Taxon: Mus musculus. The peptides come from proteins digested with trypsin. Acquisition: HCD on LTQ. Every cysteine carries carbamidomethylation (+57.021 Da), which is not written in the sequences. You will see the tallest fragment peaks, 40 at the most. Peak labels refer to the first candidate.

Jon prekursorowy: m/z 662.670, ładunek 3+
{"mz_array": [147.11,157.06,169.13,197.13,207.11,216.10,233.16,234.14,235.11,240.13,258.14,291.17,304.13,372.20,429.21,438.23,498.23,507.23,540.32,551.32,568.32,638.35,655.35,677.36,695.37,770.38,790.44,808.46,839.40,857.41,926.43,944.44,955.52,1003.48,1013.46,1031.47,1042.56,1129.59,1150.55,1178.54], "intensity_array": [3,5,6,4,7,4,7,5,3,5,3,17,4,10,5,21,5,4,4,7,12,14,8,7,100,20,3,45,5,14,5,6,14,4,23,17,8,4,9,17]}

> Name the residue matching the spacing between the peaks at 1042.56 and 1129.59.
Observed difference: 87.03. Matching residue: serine (S). Residue mass: 87.03.

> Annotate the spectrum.
147.11 is y1 +K, 234.14 is y2 +S, 291.17 is y3 +G, 438.23 is y4 +F, 551.32 is y5 +L, 638.35 is y6 +S, 695.37 is y7 +G, 808.46 is y8 +L, 955.52 is y9 +F, 1042.56 is y10 +S, 1129.59 is y11 +S, 216.10 is b2 +SQ, 372.20 is b3 +R, 568.32 is b5 +PV, 655.35 is b6 +S, 770.38 is b7 +N[+0.9840], 857.41 is b8 +S, 429.21 is b8^2, 944.44 is b9 +S, 1031.47 is b10 +S, 1178.54 is b11 +F, 677.36 is y7-18, 790.44 is y8-18, 839.40 is b8-18, 926.43 is b9-18, 1013.46 is b10-18, 507.23 is b10-18^2, 540.32 is a5, 1003.48 is a10, 1150.55 is a11, 169.13 is int. PV-28, 197.13 is int. PV, 207.11 is int. SF-28, 235.11 is int. SF, 240.13 is int. LGS-18, 258.14 is int. LGS

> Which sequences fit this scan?
SQRPVSN[+0.9840]SSSFLGSLFGSK
Posterior probability: 0.99
Next best: none close